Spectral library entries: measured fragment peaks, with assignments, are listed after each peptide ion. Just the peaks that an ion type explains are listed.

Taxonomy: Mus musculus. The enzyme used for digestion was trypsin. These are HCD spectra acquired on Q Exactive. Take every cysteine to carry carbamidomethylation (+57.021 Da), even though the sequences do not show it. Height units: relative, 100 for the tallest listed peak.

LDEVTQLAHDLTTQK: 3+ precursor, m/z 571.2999
[129.102:35] (y1-H2O)
[130.086:23] (y1-NH3)
[147.113:51] (y1)
[201.123:100] (a2)
[229.118:71] (b2)
[358.160:20] (b3)
[590.344:21] (y5)
[628.343:43] (y11++)
[742.380:30] (y13++)
[799.898:27] (y14++)
[842.434:44] (y7)
[913.468:39] (y8)
[1026.564:32] (y9)
Assignment confidence: secure

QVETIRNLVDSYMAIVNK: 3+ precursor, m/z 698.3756
[147.113:35] (y1)
[200.139:66] (a2)
[201.123:27] (internal VE-CO)
[229.118:25] (internal VE)
[261.156:76] (y2)
[360.223:42] (y3)
[468.768:26] (b8-H2O++)
[469.263:24] (b8-NH3++)
[544.344:44] (y5)
[575.813:27] (b10-H2O++)
[576.319:27] (b10-H2O++ isotope)
[619.330:25] (b11-H2O++)
[619.835:26] (b11-H2O++ isotope)
[675.384:44] (y6)
[692.369:100] (precursor-H2O+++)
[766.382:37] (b13-H2O++)
[801.902:60] (b14-H2O++)
[824.431:53] (b7-NH3)
[858.443:25] (b15-H2O++)
[868.973:29] (y15++)
[925.482:28] (y8)
[933.493:31] (y16++)
[933.996:54] (y16++ isotope)
[937.516:50] (b8-NH3)
[1040.512:56] (y9)
Assignment confidence: secure